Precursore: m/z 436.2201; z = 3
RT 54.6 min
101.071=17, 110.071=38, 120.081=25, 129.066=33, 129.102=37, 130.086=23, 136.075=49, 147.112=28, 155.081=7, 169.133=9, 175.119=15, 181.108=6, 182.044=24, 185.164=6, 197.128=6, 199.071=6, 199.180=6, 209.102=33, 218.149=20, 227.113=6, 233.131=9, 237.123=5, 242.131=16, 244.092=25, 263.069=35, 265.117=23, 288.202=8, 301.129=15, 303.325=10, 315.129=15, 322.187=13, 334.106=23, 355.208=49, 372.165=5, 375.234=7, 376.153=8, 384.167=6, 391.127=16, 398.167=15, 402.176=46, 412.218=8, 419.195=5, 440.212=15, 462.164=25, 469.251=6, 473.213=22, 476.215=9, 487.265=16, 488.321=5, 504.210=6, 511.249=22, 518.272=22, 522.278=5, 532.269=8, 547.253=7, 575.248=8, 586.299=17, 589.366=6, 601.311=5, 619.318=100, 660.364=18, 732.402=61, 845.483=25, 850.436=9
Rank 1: AGADM[Oxidation]IITYHAK - 99%
Matched intensity: 74%
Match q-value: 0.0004
Protein match: Delta-aminolevulinic acid dehydratase (hemB, B9L8M2)
Neutral mass: 1305.638 Da
Residues the ladder does not order: A1-G2, A3-D4
Explained peaks: 619.318 (y5), 732.402 (y6), 355.208 (y3), 136.075 (imm. Y), 402.176 (internal-TYH), 110.071 (imm. H), 129.102 (y1-H2O), 263.069 (internal-DM[Oxidation]), 129.066 (b2), 209.102 (internal-HA), 147.112 (y1), 462.164 (b5), 845.483 (y7), 244.092 (internal-GAD), 334.106 (internal-ADM[Oxidation]), 130.086 (y1-NH3), 265.117 (internal-TY), 473.213 (internal-TYHA), 511.249 (b6-CH4SO), 518.272 (y4), 218.149 (y2), 101.071 (a2), 391.127 (internal-GADM[Oxidation]), 315.129 (b4), 301.129 (internal-YH), 398.167 (b5-CH4SO), 575.248 (b6), 376.153 (internal-DM[Oxidation]I), 547.253 (a6), 384.167 (internal-TYH-H2O), 181.108 (internal-HA-CO), 601.311 (y5-H2O), 237.123 (internal-TY-CO), 372.165 (internal-YHA)

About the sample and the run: The sample is from Nautilia sp. PV-1. Experimental condition: strain: PV-1; material: cells; genome: NZ_CP026530. The digesting enzyme was trypsin. The measurements were made on Q Exactive HF.